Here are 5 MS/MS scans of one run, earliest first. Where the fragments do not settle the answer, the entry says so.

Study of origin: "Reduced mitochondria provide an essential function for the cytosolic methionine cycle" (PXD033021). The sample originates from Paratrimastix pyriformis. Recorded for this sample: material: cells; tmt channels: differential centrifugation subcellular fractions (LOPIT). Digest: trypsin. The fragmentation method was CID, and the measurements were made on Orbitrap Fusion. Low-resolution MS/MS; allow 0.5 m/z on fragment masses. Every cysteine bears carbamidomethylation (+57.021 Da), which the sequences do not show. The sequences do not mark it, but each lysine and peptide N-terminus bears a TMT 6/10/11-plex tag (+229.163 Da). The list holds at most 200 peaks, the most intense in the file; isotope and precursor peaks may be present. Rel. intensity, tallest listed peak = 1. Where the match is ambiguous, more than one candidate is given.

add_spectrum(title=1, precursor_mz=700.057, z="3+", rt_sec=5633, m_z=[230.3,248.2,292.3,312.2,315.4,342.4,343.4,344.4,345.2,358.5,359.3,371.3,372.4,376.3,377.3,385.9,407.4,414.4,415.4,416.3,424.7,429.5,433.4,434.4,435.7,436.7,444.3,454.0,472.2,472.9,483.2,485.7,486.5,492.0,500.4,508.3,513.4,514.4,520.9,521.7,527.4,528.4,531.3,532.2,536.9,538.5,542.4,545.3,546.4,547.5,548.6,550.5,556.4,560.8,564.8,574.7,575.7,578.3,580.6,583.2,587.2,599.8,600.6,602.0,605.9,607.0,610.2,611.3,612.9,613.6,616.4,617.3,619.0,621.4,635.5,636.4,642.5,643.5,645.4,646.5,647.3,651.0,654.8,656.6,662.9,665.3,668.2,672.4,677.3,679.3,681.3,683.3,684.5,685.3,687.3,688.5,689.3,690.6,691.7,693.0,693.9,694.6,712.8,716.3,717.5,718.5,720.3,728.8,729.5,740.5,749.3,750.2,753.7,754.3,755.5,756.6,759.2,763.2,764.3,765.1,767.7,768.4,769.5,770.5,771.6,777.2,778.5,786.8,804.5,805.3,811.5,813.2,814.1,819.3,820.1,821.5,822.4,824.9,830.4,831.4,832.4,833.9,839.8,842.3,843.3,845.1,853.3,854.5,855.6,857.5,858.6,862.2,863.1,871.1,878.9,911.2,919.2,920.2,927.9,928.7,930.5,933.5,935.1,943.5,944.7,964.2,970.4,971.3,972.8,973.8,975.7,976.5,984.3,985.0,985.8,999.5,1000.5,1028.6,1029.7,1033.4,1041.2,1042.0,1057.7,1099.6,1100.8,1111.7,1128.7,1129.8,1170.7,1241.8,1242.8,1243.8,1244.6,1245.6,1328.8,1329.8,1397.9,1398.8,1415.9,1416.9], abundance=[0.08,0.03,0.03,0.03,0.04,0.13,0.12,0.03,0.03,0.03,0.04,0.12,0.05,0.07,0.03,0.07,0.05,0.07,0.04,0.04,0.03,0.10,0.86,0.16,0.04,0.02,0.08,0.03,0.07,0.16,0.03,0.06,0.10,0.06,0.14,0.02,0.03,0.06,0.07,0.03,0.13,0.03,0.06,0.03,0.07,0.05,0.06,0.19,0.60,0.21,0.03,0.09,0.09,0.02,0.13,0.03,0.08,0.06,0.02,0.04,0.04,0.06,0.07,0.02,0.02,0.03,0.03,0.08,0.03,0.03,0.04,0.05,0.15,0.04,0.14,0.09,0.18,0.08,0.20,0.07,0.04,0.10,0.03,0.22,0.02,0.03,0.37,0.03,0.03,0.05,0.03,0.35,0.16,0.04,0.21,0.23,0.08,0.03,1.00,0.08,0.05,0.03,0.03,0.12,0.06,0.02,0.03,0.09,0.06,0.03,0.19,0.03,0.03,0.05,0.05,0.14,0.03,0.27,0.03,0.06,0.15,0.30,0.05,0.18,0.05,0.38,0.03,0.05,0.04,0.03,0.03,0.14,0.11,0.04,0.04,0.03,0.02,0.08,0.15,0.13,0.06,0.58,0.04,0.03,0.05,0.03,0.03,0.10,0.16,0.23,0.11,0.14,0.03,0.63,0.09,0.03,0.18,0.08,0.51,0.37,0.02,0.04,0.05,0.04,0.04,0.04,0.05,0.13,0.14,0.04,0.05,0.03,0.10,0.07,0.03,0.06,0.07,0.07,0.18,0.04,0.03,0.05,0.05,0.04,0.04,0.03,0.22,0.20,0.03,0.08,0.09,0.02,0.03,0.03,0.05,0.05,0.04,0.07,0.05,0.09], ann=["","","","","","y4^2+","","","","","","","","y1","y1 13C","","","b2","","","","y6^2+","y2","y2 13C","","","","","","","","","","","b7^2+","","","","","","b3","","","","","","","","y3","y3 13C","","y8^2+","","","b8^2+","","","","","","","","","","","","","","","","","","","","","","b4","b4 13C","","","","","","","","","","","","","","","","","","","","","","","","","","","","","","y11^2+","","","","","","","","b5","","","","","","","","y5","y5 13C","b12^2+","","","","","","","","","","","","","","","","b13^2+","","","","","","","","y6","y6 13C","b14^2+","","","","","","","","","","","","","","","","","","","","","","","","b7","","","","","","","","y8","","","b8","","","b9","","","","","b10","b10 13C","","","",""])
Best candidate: IALDNNEQ(+0.98)ISSHLGK
Assignment confidence: 50%
Lower-ranked matches: IALDNN(+0.98)EQISSHLGK (45%)
Neutral mass: 2097.149 Da

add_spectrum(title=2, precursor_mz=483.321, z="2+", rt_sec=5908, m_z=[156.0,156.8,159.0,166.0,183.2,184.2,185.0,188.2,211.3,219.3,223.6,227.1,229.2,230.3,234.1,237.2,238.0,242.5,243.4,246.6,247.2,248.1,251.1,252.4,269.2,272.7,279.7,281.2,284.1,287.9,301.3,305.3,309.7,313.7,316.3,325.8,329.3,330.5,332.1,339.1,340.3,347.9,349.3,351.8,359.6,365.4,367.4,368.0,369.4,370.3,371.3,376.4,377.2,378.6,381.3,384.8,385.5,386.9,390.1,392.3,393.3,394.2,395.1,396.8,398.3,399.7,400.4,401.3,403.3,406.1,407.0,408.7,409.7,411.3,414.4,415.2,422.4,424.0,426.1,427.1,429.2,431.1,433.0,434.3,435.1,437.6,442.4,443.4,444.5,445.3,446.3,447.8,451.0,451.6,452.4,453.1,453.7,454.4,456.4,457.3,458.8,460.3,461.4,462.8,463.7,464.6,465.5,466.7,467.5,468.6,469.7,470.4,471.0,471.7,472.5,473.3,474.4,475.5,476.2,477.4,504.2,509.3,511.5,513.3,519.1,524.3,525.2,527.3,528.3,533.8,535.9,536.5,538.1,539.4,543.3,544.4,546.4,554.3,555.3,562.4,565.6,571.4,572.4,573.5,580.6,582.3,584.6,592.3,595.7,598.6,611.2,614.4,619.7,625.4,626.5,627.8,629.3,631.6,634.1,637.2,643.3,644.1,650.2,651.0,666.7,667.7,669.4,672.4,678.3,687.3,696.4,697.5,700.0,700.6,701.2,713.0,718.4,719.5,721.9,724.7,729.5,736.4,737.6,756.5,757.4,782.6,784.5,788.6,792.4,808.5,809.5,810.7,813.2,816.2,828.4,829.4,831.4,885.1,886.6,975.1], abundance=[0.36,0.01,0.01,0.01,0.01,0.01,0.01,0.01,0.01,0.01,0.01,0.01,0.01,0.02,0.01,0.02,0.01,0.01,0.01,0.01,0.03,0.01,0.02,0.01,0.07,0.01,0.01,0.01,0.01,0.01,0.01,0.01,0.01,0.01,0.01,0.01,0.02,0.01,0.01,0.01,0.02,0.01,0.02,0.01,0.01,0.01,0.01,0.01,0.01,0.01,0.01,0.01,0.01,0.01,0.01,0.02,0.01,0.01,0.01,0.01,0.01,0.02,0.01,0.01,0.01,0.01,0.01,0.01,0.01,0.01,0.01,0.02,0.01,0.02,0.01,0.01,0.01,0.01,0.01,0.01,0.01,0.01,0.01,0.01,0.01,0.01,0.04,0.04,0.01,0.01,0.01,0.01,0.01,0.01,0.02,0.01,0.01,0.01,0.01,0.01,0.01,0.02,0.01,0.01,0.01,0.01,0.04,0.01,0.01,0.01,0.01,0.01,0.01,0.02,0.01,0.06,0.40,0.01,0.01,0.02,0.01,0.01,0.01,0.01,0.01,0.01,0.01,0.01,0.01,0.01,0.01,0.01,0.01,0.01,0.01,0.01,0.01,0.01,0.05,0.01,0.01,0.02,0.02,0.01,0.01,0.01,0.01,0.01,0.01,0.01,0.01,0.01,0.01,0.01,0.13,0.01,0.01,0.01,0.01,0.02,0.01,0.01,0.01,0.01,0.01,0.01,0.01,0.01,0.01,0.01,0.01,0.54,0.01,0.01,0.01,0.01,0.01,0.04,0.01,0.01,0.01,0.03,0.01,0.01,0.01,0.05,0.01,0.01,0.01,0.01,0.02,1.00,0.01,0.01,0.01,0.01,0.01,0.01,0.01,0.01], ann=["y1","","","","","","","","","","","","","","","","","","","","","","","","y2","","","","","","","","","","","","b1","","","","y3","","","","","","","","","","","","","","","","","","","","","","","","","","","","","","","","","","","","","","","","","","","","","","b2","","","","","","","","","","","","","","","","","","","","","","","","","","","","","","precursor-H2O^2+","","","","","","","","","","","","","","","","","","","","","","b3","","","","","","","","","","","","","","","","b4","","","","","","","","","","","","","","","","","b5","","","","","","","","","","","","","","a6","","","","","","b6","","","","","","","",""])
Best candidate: VLIAAIH
Assignment confidence: 99%
Bond coverage: 6 of 6; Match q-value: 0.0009; Neutral mass: 964.627 Da

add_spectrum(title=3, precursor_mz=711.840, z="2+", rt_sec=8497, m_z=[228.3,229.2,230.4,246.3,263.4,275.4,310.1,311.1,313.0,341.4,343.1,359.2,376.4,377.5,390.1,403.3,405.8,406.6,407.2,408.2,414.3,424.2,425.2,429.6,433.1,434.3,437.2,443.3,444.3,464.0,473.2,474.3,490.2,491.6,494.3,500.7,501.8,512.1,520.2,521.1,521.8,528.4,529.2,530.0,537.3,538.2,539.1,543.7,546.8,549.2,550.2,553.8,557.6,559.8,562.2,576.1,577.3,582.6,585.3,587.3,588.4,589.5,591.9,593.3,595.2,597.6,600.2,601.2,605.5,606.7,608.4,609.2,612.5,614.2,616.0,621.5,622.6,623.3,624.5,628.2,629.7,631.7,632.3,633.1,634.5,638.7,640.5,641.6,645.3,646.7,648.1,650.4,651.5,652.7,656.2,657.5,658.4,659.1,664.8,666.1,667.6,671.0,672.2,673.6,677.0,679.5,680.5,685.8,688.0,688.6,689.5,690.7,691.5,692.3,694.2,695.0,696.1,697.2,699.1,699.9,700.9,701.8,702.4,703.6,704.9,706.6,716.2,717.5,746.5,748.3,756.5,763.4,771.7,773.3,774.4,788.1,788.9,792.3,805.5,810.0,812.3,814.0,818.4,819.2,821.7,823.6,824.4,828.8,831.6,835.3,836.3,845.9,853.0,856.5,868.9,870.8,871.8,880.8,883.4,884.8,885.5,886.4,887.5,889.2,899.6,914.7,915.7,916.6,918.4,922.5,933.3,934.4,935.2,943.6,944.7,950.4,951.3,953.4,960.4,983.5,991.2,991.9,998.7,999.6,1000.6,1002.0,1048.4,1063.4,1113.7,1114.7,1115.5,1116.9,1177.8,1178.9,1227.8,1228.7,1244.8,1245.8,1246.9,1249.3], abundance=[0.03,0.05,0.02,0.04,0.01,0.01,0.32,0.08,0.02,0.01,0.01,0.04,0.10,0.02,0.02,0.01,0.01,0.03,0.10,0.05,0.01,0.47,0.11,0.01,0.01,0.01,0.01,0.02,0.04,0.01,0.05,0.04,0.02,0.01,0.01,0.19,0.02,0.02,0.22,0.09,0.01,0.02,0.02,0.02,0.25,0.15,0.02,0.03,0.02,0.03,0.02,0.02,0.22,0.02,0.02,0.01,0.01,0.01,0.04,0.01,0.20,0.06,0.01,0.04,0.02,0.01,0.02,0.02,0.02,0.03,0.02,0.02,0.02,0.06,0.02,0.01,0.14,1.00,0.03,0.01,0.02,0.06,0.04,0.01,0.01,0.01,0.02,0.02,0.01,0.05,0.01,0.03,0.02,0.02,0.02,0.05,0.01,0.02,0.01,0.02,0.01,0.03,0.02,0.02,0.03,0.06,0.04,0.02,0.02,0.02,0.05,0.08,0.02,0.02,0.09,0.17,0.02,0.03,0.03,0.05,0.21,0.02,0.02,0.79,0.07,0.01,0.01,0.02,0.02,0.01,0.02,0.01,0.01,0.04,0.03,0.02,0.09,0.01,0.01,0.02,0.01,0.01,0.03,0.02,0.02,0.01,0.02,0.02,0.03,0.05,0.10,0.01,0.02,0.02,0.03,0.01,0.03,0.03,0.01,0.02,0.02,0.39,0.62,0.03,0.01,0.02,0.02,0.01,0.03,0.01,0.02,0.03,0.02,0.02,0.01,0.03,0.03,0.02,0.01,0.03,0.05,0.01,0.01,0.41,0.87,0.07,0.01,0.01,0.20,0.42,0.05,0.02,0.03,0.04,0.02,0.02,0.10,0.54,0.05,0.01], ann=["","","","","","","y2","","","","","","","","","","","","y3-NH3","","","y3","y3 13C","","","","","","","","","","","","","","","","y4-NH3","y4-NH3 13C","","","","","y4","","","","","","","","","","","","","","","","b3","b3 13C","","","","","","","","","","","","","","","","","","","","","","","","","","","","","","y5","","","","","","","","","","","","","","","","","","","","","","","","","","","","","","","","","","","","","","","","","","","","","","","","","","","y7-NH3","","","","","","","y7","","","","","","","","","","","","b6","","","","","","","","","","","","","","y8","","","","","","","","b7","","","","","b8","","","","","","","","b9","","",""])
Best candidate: GWDQGLLNMC
Assignment confidence: 99%
Bond coverage: 7 of 9; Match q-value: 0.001; Neutral mass: 1421.665 Da

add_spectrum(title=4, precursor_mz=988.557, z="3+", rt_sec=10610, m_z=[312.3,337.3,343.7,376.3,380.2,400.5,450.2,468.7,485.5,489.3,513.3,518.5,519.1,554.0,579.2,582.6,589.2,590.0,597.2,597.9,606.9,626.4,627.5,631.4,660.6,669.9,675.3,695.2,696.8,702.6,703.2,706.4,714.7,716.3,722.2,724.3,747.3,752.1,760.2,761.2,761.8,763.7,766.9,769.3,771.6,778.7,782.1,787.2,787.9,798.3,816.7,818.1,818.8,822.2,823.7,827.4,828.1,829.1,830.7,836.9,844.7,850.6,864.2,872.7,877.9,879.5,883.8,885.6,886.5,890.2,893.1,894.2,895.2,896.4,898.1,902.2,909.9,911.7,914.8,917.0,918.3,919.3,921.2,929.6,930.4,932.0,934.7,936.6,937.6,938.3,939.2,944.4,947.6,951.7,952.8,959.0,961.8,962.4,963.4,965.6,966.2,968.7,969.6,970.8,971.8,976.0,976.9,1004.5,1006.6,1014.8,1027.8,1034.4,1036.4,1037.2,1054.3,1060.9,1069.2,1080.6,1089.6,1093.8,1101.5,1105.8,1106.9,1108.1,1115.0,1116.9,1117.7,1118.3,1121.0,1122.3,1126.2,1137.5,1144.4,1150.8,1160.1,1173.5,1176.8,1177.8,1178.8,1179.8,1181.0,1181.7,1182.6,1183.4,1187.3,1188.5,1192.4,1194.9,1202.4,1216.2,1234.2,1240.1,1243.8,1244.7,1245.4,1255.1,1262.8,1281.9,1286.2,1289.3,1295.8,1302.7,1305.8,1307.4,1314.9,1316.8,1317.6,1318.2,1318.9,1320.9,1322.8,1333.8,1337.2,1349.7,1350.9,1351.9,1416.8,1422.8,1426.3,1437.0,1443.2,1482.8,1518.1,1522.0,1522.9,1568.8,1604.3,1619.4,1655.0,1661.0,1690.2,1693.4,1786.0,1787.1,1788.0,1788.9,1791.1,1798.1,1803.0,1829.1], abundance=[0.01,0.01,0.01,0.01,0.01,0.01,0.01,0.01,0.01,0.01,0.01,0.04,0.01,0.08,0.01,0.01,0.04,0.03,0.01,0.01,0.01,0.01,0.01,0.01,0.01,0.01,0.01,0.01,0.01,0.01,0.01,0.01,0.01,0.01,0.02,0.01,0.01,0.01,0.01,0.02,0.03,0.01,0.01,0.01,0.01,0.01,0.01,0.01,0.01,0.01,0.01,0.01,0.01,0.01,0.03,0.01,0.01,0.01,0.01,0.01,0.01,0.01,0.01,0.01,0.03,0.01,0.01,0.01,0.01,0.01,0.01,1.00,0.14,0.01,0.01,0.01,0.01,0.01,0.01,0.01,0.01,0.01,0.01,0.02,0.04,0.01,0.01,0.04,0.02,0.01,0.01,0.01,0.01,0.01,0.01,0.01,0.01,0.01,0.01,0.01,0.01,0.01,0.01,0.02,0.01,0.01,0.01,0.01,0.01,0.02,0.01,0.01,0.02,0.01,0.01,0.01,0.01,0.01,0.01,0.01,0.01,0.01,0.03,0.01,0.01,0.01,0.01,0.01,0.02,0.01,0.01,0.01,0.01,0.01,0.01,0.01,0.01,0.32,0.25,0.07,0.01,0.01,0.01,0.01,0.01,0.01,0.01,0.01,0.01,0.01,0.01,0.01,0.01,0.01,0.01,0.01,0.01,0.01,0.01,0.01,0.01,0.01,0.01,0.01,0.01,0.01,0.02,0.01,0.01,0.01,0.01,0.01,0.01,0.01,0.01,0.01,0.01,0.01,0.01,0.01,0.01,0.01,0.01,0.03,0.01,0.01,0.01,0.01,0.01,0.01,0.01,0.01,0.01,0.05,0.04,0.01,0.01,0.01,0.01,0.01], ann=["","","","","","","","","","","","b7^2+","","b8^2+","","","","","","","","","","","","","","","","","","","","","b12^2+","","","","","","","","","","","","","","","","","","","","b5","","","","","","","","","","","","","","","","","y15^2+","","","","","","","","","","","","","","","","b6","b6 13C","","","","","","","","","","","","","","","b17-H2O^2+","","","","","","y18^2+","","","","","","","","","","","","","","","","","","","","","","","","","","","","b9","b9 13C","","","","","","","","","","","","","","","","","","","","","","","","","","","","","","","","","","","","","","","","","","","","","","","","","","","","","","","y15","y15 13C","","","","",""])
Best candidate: FFDLALVAAPPAPSPSFTSESLLK
Assignment confidence: 90%
Bond coverage: 6 of 23; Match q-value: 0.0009; Neutral mass: 2962.649 Da

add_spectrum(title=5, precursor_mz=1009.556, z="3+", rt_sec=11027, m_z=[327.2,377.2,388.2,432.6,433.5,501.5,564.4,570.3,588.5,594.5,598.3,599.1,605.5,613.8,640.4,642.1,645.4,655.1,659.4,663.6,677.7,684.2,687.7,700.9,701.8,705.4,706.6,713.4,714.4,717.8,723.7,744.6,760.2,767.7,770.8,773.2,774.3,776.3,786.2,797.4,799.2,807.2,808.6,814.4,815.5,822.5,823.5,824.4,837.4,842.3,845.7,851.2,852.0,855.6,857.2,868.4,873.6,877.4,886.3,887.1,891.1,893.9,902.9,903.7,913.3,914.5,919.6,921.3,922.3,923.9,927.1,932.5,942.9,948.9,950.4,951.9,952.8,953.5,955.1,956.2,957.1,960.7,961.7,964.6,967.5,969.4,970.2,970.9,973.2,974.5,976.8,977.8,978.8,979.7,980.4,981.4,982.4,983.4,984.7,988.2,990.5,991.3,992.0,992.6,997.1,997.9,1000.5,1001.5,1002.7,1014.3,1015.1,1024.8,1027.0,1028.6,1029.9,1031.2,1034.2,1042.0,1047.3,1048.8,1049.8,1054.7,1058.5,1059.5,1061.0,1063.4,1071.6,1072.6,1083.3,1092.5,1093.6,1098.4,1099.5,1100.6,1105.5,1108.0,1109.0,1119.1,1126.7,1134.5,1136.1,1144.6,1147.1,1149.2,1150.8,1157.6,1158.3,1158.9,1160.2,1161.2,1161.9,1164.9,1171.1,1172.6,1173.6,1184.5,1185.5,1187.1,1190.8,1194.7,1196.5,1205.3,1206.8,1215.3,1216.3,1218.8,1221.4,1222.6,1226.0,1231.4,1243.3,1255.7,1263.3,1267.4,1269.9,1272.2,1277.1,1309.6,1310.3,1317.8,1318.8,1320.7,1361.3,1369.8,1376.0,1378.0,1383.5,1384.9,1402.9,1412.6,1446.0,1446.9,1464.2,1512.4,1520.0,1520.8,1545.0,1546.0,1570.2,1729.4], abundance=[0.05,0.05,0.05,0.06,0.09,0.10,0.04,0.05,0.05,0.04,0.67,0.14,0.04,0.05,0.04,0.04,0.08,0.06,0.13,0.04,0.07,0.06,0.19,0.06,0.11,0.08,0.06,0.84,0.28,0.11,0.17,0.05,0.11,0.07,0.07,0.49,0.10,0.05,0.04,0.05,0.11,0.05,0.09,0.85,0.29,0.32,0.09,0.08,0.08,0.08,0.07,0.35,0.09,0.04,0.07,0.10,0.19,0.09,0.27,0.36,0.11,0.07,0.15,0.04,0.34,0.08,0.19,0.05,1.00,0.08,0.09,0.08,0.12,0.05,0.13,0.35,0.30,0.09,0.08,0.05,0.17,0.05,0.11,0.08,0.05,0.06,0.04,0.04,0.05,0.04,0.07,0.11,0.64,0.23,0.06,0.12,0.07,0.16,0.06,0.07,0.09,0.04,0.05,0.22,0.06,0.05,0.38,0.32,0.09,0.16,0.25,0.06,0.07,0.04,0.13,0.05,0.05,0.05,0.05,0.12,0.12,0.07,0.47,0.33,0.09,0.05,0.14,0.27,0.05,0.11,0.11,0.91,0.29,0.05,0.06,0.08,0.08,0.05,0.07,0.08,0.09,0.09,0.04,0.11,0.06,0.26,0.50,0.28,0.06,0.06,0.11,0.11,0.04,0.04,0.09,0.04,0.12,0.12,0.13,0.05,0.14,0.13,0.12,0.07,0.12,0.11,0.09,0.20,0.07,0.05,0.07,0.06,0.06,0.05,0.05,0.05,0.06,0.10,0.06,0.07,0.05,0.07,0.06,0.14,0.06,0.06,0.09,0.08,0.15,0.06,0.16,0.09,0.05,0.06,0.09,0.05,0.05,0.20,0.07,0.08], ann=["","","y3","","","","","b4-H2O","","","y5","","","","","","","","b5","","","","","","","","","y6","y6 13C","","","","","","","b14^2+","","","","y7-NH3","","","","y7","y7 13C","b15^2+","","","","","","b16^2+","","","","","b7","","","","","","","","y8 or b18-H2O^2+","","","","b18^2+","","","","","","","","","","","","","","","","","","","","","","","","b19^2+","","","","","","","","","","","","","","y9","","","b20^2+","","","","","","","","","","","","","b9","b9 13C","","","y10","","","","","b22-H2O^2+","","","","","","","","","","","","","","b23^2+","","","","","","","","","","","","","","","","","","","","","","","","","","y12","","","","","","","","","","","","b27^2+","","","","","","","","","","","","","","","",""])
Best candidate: SIASATLQGCVGAVVGAALASVTDPIVNR
Assignment confidence: 99%
Bond coverage: 15 of 28; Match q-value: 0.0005; Neutral mass: 3025.646 Da